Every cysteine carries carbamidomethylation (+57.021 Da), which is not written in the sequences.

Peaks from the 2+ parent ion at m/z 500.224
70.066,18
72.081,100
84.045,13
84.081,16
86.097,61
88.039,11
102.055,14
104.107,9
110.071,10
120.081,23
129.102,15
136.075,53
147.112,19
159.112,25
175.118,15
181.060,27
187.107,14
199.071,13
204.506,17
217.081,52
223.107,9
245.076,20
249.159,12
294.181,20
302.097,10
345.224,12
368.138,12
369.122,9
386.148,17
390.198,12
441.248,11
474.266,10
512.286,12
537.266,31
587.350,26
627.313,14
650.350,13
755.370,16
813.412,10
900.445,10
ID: DEGAN(+0.98)AFFK
Confidence: 99%
Other contenders: -
Molecular formula: C45H62N10O16
Calculated mass: 998.4345 Da
Source protein: ADP/ATP translocase 1 (Slc25a4, P48962)
Residues whose order the peaks leave open: D1-E2
Labelled peaks: y1 = 147.11, y2 = 294.18, y3 = 441.25, y4 = 512.29, y5 = 627.31, y7 = 755.37, b2 = 245.08, b3 = 302.10, y1-H2O = 129.10, a1 = 88.04, a2 = 217.08, E-H2O immonium = 84.05, K-NH3 immonium = 84.08, E immonium = 102.06, F immonium = 120.08

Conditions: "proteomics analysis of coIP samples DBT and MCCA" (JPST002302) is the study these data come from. Organism of origin: Mus musculus. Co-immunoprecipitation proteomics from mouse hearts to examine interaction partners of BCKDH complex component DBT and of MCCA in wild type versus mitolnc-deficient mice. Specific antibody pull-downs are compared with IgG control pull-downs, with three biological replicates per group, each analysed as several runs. Sample conditions: treatment: anti-MCCA antibody pull-down. Cleaved with trypsin. The fragmentation method was HCD, and the measurements were made on Q Exactive.